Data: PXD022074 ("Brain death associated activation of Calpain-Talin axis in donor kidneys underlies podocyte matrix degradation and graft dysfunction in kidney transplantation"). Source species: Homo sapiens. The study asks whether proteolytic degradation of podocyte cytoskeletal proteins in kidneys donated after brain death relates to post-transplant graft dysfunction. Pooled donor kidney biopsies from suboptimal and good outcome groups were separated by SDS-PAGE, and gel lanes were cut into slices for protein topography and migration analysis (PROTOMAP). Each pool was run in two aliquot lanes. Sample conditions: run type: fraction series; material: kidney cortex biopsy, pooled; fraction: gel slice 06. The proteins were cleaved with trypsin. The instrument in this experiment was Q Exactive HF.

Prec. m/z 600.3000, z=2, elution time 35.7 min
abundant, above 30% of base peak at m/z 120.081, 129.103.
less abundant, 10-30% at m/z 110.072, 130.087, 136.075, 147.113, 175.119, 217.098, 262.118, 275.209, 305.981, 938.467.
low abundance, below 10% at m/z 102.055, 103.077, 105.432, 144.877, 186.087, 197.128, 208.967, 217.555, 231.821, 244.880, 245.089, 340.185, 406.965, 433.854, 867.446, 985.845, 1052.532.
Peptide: FNAENYWKK
Estimated probability: 90%
Close rivals: none
Chemical formula: C57H78N14O15
Monoisotopic mass: 1198.5771 Da
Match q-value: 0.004
From protein: Aldehyde oxidase (AOX1, Q06278)
Residues: 996-1004
Order taken from the database: E4-W7
Assignments: 102.055 = imm. E; 120.081 = imm. F; 129.103 = y1-H2O; 130.087 = y1-NH3; 136.075 = imm. Y; 147.113 = y1; 186.087 = int(NA); 245.089 = b2-NH3; 262.118 = b2; 275.209 = y2; 867.446 = y6; 938.467 = y7; 1052.532 = y8